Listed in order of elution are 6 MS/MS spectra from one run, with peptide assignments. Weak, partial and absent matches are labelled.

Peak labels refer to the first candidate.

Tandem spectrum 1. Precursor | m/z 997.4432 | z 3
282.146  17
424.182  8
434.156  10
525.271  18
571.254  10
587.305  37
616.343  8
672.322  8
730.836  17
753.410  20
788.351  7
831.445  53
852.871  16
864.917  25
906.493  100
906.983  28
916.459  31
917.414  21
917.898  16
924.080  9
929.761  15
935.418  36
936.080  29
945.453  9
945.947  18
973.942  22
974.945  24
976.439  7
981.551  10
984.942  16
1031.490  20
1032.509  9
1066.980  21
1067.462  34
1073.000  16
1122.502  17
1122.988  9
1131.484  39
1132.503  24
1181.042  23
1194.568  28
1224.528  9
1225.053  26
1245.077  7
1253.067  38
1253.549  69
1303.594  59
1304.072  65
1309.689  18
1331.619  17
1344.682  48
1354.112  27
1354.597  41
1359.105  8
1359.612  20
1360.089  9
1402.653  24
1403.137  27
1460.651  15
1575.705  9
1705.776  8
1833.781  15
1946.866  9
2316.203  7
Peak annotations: 616.34 y_5; 730.84 y_11++; 753.41 y_6; 788.35 y_12++; 852.87 y_13++; 916.46 y_7; 973.94 y_15++; 1031.49 y_8; 1066.98 y_16++; 1122.50 y_17-H2O++; 1122.99 y_17-NH3++; 1131.48 y_17++; 1181.04 y_18++; 1194.57 y_9; 1224.53 y_19++; 1253.07 y_20++; 1303.59 y_21++; 1331.62 y_10; 1354.11 y_22++; 1402.65 y_23++; 1460.65 y_11; 1575.71 y_12; 1833.78 y_14; 1946.87 y_15
Putative peptide: AN(+0.98)PTTGSVEWLEEDEHYDYHQEIAR [uncertain, 55%] / ANPTTGSVEWLEEDEHYDYHQEIAR at M+1 [uncertain, 45%]
Deamidation and a 13C precursor both add about 1 Da.
From protein: Protein arginine N-methyltransferase 7 (PRMT7, Q9NVM4)

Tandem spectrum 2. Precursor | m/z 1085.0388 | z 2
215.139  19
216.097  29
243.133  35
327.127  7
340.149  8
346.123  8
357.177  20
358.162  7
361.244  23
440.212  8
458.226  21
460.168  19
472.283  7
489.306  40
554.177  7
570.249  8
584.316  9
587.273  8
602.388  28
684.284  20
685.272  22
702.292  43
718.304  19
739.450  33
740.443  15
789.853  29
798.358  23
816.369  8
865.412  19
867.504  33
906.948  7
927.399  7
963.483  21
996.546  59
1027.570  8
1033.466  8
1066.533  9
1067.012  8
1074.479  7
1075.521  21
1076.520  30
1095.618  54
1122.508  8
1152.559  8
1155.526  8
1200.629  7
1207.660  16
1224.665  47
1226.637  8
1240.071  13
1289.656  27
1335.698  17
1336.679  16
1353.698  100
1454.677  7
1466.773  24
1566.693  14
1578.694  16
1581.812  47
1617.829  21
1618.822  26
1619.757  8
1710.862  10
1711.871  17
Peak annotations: 215.14 a_2; 216.10 int(NT); 243.13 b_2; 340.15 b_3-NH3; 346.12 int(TED); 357.18 b_3; 358.16 int(EDI); 361.24 y_3; 440.21 b_4-H2O; 458.23 b_4; 460.17 int(NTED); 472.28 y_4-NH3; 489.31 y_4; 570.25 b_5-NH3; 587.27 b_5; 602.39 y_5; 684.28 b_6-H2O; 685.27 b_6-NH3; 702.29 b_6; 739.45 y_6; 798.36 b_7-NH3; 867.50 y_7; 927.40 b_8-NH3; 963.48 y_16++; 996.55 y_8; 1075.52 parent-H2O++; 1095.62 y_9; 1155.53 b_10-NH3; 1224.67 y_10; 1335.70 y_11-H2O; 1336.68 y_11-NH3; 1353.70 y_11; 1466.77 y_12; 1566.69 b_13; 1581.81 y_13; 1710.86 y_14; 1711.87 y_14 M+1
Putative peptide: LENTEDIEEVEQHIQTIK at M+1 [probable, 90%]
Elemental formula: C92H150N24O36 | From protein: Lysosomal cobalamin transport escort protein LMBD1 (LMBRD1, Q9NUN5)

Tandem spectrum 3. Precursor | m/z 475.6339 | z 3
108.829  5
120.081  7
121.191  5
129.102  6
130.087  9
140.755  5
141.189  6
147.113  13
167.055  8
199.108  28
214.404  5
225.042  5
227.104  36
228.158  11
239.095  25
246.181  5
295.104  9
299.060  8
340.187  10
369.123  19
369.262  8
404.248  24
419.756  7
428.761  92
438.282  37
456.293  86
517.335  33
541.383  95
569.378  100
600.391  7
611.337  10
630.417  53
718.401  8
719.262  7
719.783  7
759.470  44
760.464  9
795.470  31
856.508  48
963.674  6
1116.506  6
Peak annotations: 129.10 y_1-H2O; 130.09 y_1-NH3; 147.11 y_1; 199.11 int(PE-CO); 227.10 int(PE); 246.18 y_2; 340.19 int(IPE); 369.26 b_3; 404.25 y_4; 419.76 y_8-H2O++; 428.76 y_8++; 438.28 b_4-H2O; 456.29 b_4; 517.34 y_5; 541.38 a_5; 569.38 b_5; 611.34 int(PELLSA); 630.42 y_6; 759.47 y_7; 795.47 b_7; 856.51 y_8
Putative peptide: RLVSIPELLSAVK [secure, 99%]
Elemental formula: C65H117N17O18 | From protein: Ubiquitin carboxyl-terminal hydrolase 24 (USP24, Q9UPU5)

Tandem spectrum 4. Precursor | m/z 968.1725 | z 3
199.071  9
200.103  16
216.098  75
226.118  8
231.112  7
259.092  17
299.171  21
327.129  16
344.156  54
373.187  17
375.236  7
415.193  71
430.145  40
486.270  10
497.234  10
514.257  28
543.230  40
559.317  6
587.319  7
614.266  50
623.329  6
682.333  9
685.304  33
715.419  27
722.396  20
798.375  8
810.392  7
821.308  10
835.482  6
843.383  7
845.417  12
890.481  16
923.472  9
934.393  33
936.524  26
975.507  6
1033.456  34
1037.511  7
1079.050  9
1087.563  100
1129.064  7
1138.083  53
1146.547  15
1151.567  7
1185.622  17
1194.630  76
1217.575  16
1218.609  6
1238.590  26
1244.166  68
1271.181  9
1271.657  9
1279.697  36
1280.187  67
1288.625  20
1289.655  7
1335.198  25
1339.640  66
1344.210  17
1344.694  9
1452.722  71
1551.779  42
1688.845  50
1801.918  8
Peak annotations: 199.07 b_2-NH3; 200.10 int(QA); 216.10 b_2; 226.12 int(PQ); 299.17 int(QAV); 327.13 b_3-NH3; 344.16 b_3; 373.19 int(PQF); 375.24 y_3; 415.19 b_4; 486.27 a_5; 497.23 b_5-NH3; 514.26 b_5; 623.33 int(PQFLH); 682.33 y_5; 722.40 int(PQFLHV); 810.39 y_6; 923.47 y_7; 1037.51 y_8; 1079.05 y_18-NH3++; 1087.56 y_18++; 1129.06 y_19-H2O++; 1138.08 y_19++; 1151.57 y_9; 1185.62 y_20-H2O++; 1194.63 y_20++; 1238.59 y_10; 1244.17 y_21++; 1271.18 y_22-NH3++; 1279.70 y_22++; 1335.20 y_23-NH3++; 1339.64 y_11; 1452.72 y_12; 1551.78 y_13; 1688.85 y_14; 1801.92 y_15
Putative peptide: SQQAVLTPQFLHVITSNNLQC(+57.02)FTVR at M+1 [probable, 90%]
Elemental formula: C128H205N37O38S | From protein: BLOC-2 complex member HPS3 (HPS3, Q969F9)

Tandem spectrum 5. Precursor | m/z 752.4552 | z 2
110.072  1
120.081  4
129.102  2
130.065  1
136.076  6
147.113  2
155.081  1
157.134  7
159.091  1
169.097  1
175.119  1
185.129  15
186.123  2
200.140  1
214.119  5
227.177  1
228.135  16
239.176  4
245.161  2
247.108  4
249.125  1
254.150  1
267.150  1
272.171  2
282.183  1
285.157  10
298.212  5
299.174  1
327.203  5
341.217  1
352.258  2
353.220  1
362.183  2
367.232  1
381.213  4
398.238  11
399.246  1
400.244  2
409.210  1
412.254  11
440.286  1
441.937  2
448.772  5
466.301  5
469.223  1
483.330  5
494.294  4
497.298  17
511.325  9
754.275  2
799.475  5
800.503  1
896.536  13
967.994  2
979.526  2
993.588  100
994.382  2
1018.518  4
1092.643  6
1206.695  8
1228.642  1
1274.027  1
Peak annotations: 120.08 imm(F); 157.13 a_2; 175.12 y_1; 185.13 b_2; 186.12 int(NV-CO); 200.14 int(IN-CO); 214.12 int(NV); 227.18 int(LI); 228.14 int(IN); 272.17 y_2; 298.21 b_3; 327.20 int(INV); 341.22 int(LIN); 400.24 y_7++; 412.25 b_4; 440.29 int(LINV); 448.77 y_8++; 483.33 a_5; 494.29 b_5-NH3; 497.30 y_9++; 511.33 b_5; 799.48 y_7; 896.54 y_8; 993.59 y_9; 1092.64 y_10; 1206.70 y_11
Putative peptide: ALINVPPPFLGLPR [secure, 99%]
Elemental formula: C73H118N18O16 | From protein: Valine--tRNA ligase (VARS1, P26640)

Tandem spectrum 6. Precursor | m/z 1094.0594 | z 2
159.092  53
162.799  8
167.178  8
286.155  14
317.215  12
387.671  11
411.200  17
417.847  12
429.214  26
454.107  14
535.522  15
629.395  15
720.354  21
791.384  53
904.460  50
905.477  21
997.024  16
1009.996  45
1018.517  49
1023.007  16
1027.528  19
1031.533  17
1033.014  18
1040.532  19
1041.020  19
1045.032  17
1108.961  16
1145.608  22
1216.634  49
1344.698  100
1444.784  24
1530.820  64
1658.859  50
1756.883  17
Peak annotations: 159.09 imm(W); 286.16 int(WV); 411.20 b_3-H2O; 429.21 b_3; 720.35 y_6; 791.38 y_7; 904.46 y_8; 1145.61 y_10; 1216.63 y_11; 1344.70 y_12; 1530.82 y_14; 1658.86 y_15
Putative peptide: ELWVQSVQAQILASLQGC(+57.02)R at M+1 [probable, 85%] / ELWVQ(+0.98)SVQAQILASLQGC(+57.02)R [outside chance, 5%]
Deamidation and a 13C precursor both add about 1 Da.
Elemental formula: C95H156N28O29S | From protein: Arf-GAP with GTPase, ANK repeat and PH domain-containing protein 3 (AGAP3, Q96P47)

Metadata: Organism of origin: Homo sapiens. Conditions of this sample: run type: fraction series; strain: MHCC97H; material: cells; health: hepatocellular carcinoma; method: Q Exactive, data-dependent LC-MS/MS; fraction: fraction 21. Fragmentation was done with HCD.